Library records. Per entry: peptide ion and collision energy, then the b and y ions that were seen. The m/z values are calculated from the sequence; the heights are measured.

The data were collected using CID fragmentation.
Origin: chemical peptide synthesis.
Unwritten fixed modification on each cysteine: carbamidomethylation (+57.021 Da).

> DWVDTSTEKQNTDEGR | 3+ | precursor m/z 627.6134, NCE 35
175.119	1	y(1)
232.140	7	y(2)
289.132	1	y(5)(2+)
302.114	215	b(2)
346.154	4	y(6)(2+)
361.183	17	y(3)
401.182	68	b(3)
410.183	7	y(7)(2+)
474.231	23	y(8)(2+)
476.210	33	y(4)
516.209	19	b(4)
538.752	22	y(9)(2+)
577.258	30	y(5)
589.276	63	y(10)(2+)
595.770	42	b(10)(2+)
617.257	27	b(5)
652.791	25	b(11)(2+)
683.316	101	y(12)(2+)
691.301	35	y(6)
703.315	38	b(12)(2+)
704.289	12	b(6)
740.829	537	y(13)(2+)
760.829	12	b(13)(2+)
790.363	999	y(14)(2+)
805.336	6	b(7)
819.359	10	y(7)
825.350	6	b(14)(2+)
853.861	2	b(15)(2+)
883.403	2	y(15)(2+)
934.379	9	b(8)
947.454	1	y(8)
1062.474	6	b(9)
1190.532	5	b(10)
1304.575	1	b(11)
1405.623	1	b(12)

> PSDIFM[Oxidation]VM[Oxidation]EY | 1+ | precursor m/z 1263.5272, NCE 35
413.203	51	b(4)
458.159	64	y(3)
557.228	62	y(4)
560.271	156	b(5)
704.263	188	y(5)
707.307	323	b(6)
806.375	933	b(7)
851.331	241	y(6)
953.411	330	b(8)
964.415	57	y(7)
1079.442	43	y(8)
1082.453	999	b(9)
1166.474	17	y(9)

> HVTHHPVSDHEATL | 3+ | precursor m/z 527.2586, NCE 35
233.150	207	y(2)
237.135	184	b(2)
238.124	12	b(4)(2+)
285.648	9	y(5)(2+)
304.187	25	y(3)
306.654	456	b(5)(2+)
338.182	31	b(3)
355.180	26	b(6)(2+)
386.677	8	y(7)(2+)
404.714	265	b(7)(2+)
433.229	94	y(4)
448.230	210	b(8)(2+)
475.241	370	b(4)
484.738	939	y(9)(2+)
505.744	572	b(9)(2+)
553.267	243	y(10)(2+)
570.288	50	y(5)
574.273	345	b(10)(2+)
612.300	560	b(5)
621.797	80	y(11)(2+)
638.794	397	b(11)(2+)
672.321	493	y(12)(2+)
674.313	999	b(12)(2+)
709.353	83	b(6)
721.855	246	y(13)(2+)
724.837	118	b(13)(2+)
772.347	56	y(7)
871.416	17	y(8)
895.453	5	b(8)
968.468	429	y(9)
1010.480	63	b(9)
1105.527	5	y(10)
1276.582	4	b(11)

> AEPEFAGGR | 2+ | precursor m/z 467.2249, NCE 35
175.119	1	y(1)
201.087	57	b(2)
232.140	1	y(2)
289.162	7	y(3)
298.140	1	b(3)
360.199	7	y(4)
367.185	999	y(7)(2+)
427.182	4	b(4)
431.706	1	y(8)(2+)
507.267	10	y(5)
574.251	6	b(5)
636.310	3	y(6)
645.288	8	b(6)
702.309	2	b(7)
733.363	184	y(7)
759.331	1	b(8)

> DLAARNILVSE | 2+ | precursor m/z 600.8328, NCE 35
229.118	10	b(2)
235.092	428	y(2)
300.155	14	b(3)
321.172	1	b(6)(2+)
334.161	103	y(3)
371.193	5	b(4)
377.714	3	b(7)(2+)
434.256	36	b(8)(2+)
447.245	97	y(4)
451.259	1	y(8)(2+)
483.790	160	b(9)(2+)
486.777	26	y(9)(2+)
527.294	239	b(5)
527.306	239	b(10)(2+)
543.319	5	y(10)(2+)
560.329	8	y(5)
641.337	9	b(6)
674.372	8	y(6)
754.421	162	b(7)
830.473	13	y(7)
867.505	302	b(8)
901.510	20	y(8)
966.573	999	b(9)
972.547	18	y(9)
1053.605	55	b(10)
1085.631	1	y(10)

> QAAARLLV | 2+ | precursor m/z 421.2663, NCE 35
118.086	10	y(1)
200.103	248	b(2)
231.170	342	y(2)
271.140	89	b(3)
286.200	4	y(5)(2+)
306.185	17	b(6)(2+)
321.719	339	y(6)(2+)
342.177	33	b(4)
344.254	194	y(3)
357.237	41	y(7)(2+)
362.727	999	b(7)(2+)
498.278	50	b(5)
500.355	260	y(4)
571.393	298	y(5)
611.362	102	b(6)
642.430	543	y(6)
713.467	34	y(7)
724.446	124	b(7)

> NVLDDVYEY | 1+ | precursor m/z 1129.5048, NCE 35
327.203	11	b(3)
442.230	36	b(4)
474.187	28	y(3)
557.257	118	b(5)
573.255	16	y(4)
656.325	646	b(6)
688.282	26	y(5)
803.309	46	y(6)
819.388	561	b(7)
916.393	164	y(7)
948.431	999	b(8)
1015.462	13	y(8)

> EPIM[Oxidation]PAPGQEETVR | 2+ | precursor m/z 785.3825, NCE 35
274.187	7	y(2)
340.187	4	b(3)
375.235	19	y(3)
458.230	27	y(8)(2+)
487.222	22	b(4)
493.749	10	y(9)(2+)
504.278	28	y(4)
542.275	79	y(10)(2+)
584.275	12	b(5)
615.793	204	y(11)(2+)
633.320	45	y(5)
655.312	17	b(6)
672.335	60	y(12)(2+)
720.861	16	y(13)(2+)
761.379	14	y(6)
809.386	2	b(8)
818.400	29	y(7)
915.453	999	y(8)
937.445	3	b(9)
986.490	37	y(9)
1066.487	13	b(10)
1083.543	709	y(10)
1195.530	3	b(11)
1230.578	26	y(11)
1296.578	1	b(12)
1343.662	5	y(12)
1395.646	3	b(13)
1440.715	1	y(13)